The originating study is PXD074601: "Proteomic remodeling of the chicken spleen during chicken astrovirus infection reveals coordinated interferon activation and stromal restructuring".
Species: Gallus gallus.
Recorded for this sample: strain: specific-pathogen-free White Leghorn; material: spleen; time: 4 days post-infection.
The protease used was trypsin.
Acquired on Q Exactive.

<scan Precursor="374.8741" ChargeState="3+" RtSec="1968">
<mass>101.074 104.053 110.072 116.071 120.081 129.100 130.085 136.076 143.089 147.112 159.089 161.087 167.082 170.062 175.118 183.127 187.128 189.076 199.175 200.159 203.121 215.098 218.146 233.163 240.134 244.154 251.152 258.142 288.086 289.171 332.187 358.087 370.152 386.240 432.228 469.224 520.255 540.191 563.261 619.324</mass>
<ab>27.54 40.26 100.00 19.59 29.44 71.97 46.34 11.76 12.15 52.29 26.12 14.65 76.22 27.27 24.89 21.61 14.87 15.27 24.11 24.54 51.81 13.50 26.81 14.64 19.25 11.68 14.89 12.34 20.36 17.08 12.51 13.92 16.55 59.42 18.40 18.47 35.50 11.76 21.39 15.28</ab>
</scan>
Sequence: QMQVLHPAAK (probable, 90%)
Chemical formula: C49H83N15O13S
Monoisotopic mass: 1121.6015 Da
Precursor error: -1.0 ppm
Bonds covered: 4 of 9
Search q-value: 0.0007
Residues the ladder does not order: M2-H6, P7-A8
Peak assignments: 104.053: immonium M, 110.072: immonium H, 130.085: y1-NH3, 147.112: y1, 218.146: y2, 240.134: int. PAA, 332.187: y9+++, 370.152: b3-H2O, 386.240: y4, 469.224: b4-H2O